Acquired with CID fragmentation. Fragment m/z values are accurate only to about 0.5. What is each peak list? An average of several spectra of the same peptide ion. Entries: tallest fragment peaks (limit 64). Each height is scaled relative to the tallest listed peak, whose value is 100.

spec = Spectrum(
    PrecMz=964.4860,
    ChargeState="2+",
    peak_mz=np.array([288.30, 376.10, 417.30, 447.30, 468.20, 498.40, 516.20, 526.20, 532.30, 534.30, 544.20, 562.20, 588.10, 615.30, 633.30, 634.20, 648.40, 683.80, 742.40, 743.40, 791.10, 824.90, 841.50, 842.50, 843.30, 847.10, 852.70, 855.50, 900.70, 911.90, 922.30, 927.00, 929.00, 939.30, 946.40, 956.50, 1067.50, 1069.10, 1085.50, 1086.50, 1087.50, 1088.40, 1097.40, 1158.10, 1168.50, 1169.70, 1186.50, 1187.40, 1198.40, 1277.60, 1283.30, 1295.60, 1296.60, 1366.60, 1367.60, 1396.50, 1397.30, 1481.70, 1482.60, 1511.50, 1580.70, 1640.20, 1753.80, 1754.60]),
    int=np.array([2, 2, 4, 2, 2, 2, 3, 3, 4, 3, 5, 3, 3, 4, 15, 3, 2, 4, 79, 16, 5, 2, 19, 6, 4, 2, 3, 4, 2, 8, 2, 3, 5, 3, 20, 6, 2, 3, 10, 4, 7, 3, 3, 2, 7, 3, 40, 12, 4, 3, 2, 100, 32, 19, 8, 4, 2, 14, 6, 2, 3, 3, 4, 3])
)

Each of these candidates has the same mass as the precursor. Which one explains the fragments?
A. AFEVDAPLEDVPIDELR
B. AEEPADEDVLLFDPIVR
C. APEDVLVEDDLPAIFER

AFEVDAPLEDVPIDELR, candidate A. How many b and y ions match? 27 for A, 7 for B and 2 for C.

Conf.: 99%
Fragment ions: y2 at 288.30, y3 at 417.30, b4 at 447.30, y4 at 532.30, b5-18 at 544.20, b5 at 562.20, b6-18 at 615.30, b6 at 633.30, b6+i at 634.20, y11^2 at 648.40, y12^2 at 683.80, y6 at 742.40, y6+i at 743.40, y14^2 at 791.10, y7 at 841.50, y7+i at 842.50, y15^2 at 855.50, y16^2 at 929.00, y8 at 956.50, y9-18 at 1067.50, y9 at 1085.50, y9+i at 1086.50, b10 at 1087.50, b10+i at 1088.40, b11-18 at 1168.50, b11-18+i at 1169.70, b11 at 1186.50, b11+i at 1187.40, y11-18 at 1277.60, y11 at 1295.60, y11+i at 1296.60, y12 at 1366.60, y12+i at 1367.60, y13 at 1481.70, y13+i at 1482.60, y14 at 1580.70, b16 at 1753.80